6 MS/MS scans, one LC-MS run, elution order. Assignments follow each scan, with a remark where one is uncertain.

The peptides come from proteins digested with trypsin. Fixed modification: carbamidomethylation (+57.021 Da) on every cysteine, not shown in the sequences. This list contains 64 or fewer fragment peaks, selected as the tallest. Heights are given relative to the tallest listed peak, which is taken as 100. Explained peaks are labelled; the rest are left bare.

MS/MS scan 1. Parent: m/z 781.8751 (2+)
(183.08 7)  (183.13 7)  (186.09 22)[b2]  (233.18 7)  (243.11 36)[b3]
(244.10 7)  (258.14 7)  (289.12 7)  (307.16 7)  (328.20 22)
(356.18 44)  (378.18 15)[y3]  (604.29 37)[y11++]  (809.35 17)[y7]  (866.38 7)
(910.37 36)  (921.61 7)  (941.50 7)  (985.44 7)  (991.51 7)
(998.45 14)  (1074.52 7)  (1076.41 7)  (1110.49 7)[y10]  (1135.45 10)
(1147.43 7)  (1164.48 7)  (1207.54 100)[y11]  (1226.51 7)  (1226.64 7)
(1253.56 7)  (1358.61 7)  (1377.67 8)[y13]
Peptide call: NAGLPLSTTSNEACK, 0.90
Order not fixed by the main ion series: N1-A2, L6-T8, T9-E12, A13-K15

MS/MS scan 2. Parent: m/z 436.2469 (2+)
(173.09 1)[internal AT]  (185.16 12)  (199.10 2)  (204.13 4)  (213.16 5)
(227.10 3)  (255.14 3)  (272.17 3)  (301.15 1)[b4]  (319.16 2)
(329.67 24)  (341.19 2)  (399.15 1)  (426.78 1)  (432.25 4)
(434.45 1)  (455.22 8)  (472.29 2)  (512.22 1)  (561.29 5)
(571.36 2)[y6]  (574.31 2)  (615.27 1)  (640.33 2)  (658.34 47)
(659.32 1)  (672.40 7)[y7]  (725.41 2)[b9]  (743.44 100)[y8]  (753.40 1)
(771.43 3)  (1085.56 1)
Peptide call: GAATPAKGAK, 0.60; VLPPSTEK isolated at M+1, 0.20
More than one sequence is compatible with the scan.

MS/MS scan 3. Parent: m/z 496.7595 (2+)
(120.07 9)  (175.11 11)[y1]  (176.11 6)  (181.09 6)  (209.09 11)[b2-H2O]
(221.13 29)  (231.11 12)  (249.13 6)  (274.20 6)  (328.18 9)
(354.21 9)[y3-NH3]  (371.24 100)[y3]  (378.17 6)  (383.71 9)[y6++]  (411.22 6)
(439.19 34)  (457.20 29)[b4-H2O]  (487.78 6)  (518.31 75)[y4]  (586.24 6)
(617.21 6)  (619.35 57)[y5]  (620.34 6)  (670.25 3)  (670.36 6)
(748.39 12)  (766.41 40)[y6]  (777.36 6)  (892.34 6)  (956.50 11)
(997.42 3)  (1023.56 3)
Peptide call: EPFTFPVR, 0.99
Order not fixed by the main ion series: E1-P2, P6-V7

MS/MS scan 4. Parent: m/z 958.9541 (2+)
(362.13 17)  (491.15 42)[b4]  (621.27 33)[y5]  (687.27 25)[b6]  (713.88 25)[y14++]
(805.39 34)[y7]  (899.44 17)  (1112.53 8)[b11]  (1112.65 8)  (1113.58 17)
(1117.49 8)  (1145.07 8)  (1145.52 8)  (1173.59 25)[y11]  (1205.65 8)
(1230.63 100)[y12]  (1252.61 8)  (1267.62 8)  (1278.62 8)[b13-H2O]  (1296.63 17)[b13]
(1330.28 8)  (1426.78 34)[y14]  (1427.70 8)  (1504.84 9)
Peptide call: CSNEPVGPSIAALTSEER, 0.90
Order not fixed by the main ion series: C1-E4, P5-V6, P8-A11, A12-L13, T14-R18

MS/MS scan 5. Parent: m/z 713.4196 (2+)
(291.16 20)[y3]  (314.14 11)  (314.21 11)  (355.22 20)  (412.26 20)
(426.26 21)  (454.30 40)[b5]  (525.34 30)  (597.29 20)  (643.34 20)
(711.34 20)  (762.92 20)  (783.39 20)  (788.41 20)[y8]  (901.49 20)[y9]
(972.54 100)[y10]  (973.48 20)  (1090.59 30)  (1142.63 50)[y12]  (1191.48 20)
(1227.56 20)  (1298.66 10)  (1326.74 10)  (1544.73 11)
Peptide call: VAIAVAINQAIASGK, 0.90
Order not fixed by the main ion series: V1-I3, A4-V5, N8-A12, S13-K15

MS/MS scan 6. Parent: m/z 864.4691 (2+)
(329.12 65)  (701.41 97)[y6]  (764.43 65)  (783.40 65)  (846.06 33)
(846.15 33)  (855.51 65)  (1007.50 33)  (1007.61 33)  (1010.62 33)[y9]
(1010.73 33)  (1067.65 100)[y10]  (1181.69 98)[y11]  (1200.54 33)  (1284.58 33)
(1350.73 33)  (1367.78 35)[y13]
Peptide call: TVCSVNGPLVVLDQVK, 0.90
Order not fixed by the main ion series: T1-C3, S4-V5, P8-V10, V11-K16